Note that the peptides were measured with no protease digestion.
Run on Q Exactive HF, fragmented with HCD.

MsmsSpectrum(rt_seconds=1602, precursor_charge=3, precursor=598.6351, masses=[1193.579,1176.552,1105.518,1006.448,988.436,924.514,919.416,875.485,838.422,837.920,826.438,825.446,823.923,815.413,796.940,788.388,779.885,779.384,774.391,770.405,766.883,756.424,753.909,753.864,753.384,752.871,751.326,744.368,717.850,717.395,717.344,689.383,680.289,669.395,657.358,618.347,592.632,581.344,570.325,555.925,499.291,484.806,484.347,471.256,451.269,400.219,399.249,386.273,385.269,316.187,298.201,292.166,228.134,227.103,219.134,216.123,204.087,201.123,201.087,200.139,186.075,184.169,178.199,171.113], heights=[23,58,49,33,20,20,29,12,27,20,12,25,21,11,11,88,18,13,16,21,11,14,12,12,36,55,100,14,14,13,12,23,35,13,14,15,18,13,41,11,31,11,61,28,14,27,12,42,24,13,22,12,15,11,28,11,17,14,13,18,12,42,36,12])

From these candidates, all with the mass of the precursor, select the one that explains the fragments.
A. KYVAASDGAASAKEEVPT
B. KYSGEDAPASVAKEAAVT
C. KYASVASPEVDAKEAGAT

Candidate B. Matching b and y ions: 3 for A, 15 for B and 2 for C.

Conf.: 0.99
Ions assigned: 751.326 [b7], 788.388 [b16++], 1176.552 [b12], 752.871 [b15++], 1105.518 [b11], 680.289 [b6], 1006.448 [b10], 919.416 [b9], 219.134 [y2], 838.422 [b17++ isotope], 400.219 [internal-AKEA], 689.383 [y7], 988.436 [b10-H2O], 837.920 [b17++], 779.885 [b16-H2O++ isotope], 592.632 [precursor-H2O+++], 200.139 [internal-AK], 618.347 [y6], 201.123 [y2-H2O], 717.850 [b14++ isotope], 779.384 [b16-H2O++], 201.087 [internal-EA], 171.113 [internal-VA], 875.485 [y9], 717.344 [b14++], 292.166 [b2]